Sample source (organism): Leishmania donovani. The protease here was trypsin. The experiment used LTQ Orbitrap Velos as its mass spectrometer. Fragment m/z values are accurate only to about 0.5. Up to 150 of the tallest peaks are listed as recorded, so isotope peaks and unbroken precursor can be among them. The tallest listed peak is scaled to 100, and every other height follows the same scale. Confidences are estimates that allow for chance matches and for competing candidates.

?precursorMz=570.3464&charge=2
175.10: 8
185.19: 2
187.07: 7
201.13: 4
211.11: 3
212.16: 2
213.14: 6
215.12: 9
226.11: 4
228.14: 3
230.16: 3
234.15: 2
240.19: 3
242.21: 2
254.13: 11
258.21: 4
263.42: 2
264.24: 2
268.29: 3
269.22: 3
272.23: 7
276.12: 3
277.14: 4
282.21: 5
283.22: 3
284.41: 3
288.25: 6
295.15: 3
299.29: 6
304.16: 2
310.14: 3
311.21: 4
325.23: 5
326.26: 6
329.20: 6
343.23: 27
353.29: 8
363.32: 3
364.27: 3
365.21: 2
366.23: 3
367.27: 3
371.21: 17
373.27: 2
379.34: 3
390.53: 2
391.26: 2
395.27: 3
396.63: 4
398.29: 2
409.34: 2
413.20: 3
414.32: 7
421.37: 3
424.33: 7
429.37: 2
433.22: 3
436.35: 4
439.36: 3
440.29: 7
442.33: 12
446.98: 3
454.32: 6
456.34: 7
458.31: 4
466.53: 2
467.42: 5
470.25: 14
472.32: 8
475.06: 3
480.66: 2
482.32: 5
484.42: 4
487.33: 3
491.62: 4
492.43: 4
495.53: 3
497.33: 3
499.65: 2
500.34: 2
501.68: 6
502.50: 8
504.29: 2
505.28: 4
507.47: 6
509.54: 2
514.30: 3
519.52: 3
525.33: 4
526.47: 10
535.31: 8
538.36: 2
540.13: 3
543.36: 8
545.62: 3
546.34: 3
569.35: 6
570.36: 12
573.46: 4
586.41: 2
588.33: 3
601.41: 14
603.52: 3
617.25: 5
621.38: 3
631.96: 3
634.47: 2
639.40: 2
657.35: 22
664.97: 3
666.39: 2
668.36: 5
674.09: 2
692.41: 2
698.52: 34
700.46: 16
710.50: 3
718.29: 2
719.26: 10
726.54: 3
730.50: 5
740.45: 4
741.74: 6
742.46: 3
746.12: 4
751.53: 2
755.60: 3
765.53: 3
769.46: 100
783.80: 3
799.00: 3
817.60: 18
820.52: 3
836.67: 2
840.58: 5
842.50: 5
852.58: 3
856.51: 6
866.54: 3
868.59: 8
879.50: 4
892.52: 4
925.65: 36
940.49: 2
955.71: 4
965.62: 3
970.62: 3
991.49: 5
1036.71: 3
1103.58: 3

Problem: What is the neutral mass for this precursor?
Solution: The expression (m/z − 1.00728) × 2 evaluates to 1138.678 Da.

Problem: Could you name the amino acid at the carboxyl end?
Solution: R = arginine.

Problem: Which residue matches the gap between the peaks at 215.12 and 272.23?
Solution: Observed 57.11, residue mass 57.02, matched to glycine (G).

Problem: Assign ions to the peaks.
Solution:
175.10 y1+ +R
288.25 y2+ +L
472.32 y4+ +AL
698.52 y6+ +EP
769.46 y7+ +A
925.65 y9+ +GV
215.12 b2+ +LT
272.23 b3+ +G
371.21 b4+ +V
442.33 b5+ +A
668.36 b7+ +EP
852.58 b9+ +AL
965.62 b10+ +L
254.13 b3-H2O+
353.29 b4-H2O+
343.23 a4+

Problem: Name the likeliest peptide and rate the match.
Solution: LTGVAEPALLR
Confidence: 0.95